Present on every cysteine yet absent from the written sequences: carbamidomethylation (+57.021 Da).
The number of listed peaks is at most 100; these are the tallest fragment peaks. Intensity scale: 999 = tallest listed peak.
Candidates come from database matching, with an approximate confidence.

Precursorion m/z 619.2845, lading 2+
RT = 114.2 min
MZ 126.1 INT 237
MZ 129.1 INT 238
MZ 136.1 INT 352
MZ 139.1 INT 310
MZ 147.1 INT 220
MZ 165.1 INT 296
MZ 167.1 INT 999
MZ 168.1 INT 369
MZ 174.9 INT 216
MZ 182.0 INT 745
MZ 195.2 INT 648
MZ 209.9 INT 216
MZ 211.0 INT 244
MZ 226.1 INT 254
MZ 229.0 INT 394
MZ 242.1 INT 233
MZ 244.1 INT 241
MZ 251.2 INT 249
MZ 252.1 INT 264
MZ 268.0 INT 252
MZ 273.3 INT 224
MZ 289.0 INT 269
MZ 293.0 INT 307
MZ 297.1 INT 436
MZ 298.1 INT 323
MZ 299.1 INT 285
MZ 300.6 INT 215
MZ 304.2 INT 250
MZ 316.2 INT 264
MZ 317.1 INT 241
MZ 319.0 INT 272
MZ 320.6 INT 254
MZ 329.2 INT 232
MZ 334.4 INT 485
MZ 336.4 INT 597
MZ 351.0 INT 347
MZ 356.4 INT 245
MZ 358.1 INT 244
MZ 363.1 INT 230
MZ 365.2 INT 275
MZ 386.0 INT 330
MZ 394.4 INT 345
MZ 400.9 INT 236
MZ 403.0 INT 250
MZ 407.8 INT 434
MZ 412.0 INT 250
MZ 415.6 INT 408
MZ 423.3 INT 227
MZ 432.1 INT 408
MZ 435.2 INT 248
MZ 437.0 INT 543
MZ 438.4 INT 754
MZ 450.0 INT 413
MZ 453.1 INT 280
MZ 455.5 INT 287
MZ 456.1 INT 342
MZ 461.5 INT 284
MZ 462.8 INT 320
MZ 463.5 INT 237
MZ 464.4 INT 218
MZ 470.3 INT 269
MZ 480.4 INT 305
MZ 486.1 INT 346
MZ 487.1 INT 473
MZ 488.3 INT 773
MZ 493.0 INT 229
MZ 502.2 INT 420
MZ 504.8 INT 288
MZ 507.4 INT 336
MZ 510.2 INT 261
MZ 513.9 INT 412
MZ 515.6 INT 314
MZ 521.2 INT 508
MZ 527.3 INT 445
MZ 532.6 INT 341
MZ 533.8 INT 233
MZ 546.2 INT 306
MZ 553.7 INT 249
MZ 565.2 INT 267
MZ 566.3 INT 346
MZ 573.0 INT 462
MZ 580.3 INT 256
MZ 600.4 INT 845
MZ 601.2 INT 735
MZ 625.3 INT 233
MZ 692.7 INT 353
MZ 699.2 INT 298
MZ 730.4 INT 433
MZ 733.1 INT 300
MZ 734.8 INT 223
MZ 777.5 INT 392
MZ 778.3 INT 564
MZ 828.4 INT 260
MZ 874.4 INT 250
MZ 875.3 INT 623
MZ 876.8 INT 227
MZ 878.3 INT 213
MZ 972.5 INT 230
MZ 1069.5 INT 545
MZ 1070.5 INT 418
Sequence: HLT(ph)PAVELDY
Confidence: very likely
Modified residues: phosphorylation on T3
Monoisotopic mass: 1236.5428 Da
Intensity explained: 13%
Bonds covered: 7 of 9
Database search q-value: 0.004
Protein: Pre-mRNA-processing protein PRP40 (PRP40, P33203)
Residues the ladder does not order: H1-L2, P4-A5
Explained peaks:
600.4	b5
182.0	y1
297.1	y2
730.4	b7-H3PO4
502.2	b5-H3PO4
432.1	b3
136.1	imm. Y
699.2	b6
828.4	b7
251.2	b2

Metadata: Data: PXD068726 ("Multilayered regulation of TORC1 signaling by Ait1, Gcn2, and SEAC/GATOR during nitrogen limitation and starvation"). Sample source (organism): Saccharomyces cerevisiae. The study examines how the TORC1 regulators Ait1, Gcn2 and SEAC/GATOR tune TORC1 signalling in budding yeast as cells shift from glutamine to proline medium and then to complete nitrogen starvation. Phosphoproteomics, with total protein measured from the enrichment flow-through, is compared across mutant strains and nitrogen conditions. Enzyme used for proteolysis: trypsin. Data acquired on Orbitrap Fusion Lumos. Fragment m/z values are accurate only to about 0.5.